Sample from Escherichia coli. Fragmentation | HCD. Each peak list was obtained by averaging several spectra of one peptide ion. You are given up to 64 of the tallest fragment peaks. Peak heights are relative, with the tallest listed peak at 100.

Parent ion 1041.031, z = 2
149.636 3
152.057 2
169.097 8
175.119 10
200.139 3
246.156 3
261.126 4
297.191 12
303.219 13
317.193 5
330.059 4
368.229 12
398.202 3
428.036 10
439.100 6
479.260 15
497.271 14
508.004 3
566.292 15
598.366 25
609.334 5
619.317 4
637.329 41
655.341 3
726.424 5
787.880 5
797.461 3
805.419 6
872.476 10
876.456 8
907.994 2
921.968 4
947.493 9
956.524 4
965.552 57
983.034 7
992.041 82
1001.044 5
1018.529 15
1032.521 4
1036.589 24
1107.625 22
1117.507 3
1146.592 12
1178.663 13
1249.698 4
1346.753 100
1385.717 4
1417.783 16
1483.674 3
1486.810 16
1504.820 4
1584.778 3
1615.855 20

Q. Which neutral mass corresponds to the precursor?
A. 2080.047 Da, i.e. (m/z − 1.00728) × 2.

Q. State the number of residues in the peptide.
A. 22 amino acid residues.

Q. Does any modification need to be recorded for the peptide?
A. Yes. Modification(s): phosphorylation on S6.

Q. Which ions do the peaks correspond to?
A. y15 = 1346.753, prec-H3PO4(2+) = 992.041, y10 = 965.552, b7-H3PO4 = 637.329, y6 = 598.366, y11 = 1036.589, y12 = 1107.625, y18-H3PO4 = 1615.855, y16 = 1417.783, y17-H3PO4 = 1486.810, b5-H2O = 479.260, b12-H3PO4 = 1018.529, b6-H3PO4 = 566.292, b5 = 497.271, y13 = 1178.663, b4 = 368.229, int PAK = 297.191, y19-H3PO4(2+) = 872.476, y1 = 175.119, b11-H3PO4 = 947.493, b2 = 169.097, b10-H3PO4 = 876.456, b9-H3PO4 = 805.419, y3 = 317.193, y7 = 726.424, y14 = 1249.698, b16-H3PO4 = 1385.717, y21-H3PO4(2+) = 956.524, prec-NH3(2+) = 1032.521, int AK = 200.139, y8 = 797.461, y2 = 246.156, y17 = 1584.778, y20-H3PO4(2+) = 907.994

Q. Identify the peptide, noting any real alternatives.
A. APAKES(ph)APAAAAPAAQPALAAR - very high, 99%